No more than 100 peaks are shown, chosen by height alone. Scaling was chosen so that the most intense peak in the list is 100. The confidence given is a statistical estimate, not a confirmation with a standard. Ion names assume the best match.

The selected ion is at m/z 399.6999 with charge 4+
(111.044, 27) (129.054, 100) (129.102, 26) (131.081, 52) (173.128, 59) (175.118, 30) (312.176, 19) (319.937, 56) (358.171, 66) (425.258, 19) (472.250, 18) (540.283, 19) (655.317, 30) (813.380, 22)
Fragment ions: y1 +R 175.118, y2 +H 312.176, y3 +L 425.258, y4 +D 540.283, y5 +D 655.317, y7 +SA 813.380, b3 +KND 358.171
First choice: KNDPQSISADDLHR [high]
Formula: C65H106N22O25
Explained intensity: 38%
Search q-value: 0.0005
Observed mass: 1594.770 Da
Order taken from the database: K1-D3, P4-I7, S8-A9

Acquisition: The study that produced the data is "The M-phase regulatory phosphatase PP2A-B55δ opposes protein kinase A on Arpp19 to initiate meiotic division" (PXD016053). Species sampled: Xenopus laevis. Proteins were subjected to digestion with trypsin. The spectra were recorded on Q Exactive Plus.